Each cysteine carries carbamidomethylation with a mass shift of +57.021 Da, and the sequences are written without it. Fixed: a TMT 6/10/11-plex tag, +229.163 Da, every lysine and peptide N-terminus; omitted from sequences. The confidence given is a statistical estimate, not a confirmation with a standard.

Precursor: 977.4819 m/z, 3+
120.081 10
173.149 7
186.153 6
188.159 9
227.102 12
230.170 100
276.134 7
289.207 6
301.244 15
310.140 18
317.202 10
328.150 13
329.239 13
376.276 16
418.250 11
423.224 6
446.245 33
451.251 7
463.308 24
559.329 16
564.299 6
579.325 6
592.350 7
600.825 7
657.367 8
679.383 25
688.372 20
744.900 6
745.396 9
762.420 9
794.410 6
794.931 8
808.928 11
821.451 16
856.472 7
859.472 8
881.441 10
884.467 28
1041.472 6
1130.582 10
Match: SEIEGRPETIFQLCCSDSESK (confident)
Formula: C117[13C]8H202N30[15N]2O44S2
Precursor error: +1.2 ppm
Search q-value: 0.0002
From protein: TIAM Rac1 associated GEF 2 (Tiam2, D3ZMS5)
Residues: 1442-1462
Protein's organism: Rattus norvegicus
Order not fixed by the main ion series: P7-E8, T9-F11, L13-C14
Fragment matches:
376.28	y1
463.31	y2
592.35	y3
679.38	y4
794.41	y5
881.44	y6
1041.47	y7
317.20	b1
446.25	b2
559.33	b3
688.37	b4
745.40	b5
451.25	b6++
564.30	b8++
744.90	b11++
808.93	b12++
884.47	b6-NH3
856.47	b13-H2O++
289.21	a1
418.25	a2
227.10	int PE
276.13	int FQ
310.14	int PET-H2O
328.15	int PET
120.08	imm(F)
230.17	intact tag

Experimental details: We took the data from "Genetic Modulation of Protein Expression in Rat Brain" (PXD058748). organism=Rattus norvegicus. Sample conditions: material: whole brain. The peptides result from digestion with trypsin. Instrument used: Orbitrap Fusion. Fragmentation used: HCD.